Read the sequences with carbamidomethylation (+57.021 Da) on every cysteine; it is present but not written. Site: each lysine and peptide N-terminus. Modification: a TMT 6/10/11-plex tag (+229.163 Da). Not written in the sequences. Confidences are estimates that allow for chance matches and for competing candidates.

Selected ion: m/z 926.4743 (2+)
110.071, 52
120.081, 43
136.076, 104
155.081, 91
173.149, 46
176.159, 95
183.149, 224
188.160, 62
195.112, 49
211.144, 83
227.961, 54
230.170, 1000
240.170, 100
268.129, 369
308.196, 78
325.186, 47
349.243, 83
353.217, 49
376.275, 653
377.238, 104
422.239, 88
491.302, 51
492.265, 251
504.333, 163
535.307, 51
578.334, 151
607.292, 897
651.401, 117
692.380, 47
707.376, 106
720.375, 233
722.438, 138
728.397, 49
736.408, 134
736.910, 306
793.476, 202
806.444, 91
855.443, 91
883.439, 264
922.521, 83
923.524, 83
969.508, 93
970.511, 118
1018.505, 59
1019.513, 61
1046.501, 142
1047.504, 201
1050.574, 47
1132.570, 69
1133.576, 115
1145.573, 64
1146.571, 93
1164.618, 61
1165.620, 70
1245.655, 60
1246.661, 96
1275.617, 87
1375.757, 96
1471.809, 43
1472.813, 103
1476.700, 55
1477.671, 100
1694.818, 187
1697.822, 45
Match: FDDIYYVESDK - 0.99
Modifications: only the fixed ones | Formula: C80[13C]8H128N14[15N]2O27 | Theoretical neutral mass: 1850.9344 Da | Error: -0.2 ppm
Fragment ions: 120.081 -> imm(F), 136.076 -> imm(Y), 230.170 -> tag ion, 349.243 -> a1, 376.275 -> y1, 377.238 -> b1, 491.302 -> y2, 492.265 -> b2, 578.334 -> y3, 607.292 -> b3, 692.380 -> a4, 707.376 -> y4, 720.375 -> b4, 806.444 -> y5, 855.443 -> a5, 883.439 -> b5, 969.508 -> y6, 1018.505 -> a6, 1019.513 -> a6+i, 1046.501 -> b6, 1132.570 -> y7, 1145.573 -> b7, 1245.655 -> y8

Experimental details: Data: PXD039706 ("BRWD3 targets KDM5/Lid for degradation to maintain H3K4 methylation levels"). Source organism: Drosophila melanogaster. Recorded for this sample: material: embryos; time: 18-24 h after egg laying; extract: anti-HA immunoprecipitation; mixed conditions: BRWD3-HA IP and Oregon-R control IP, 3 replicates each. The enzyme used for digestion was trypsin. Peptides were fragmented with HCD and the spectra were recorded on Orbitrap Fusion.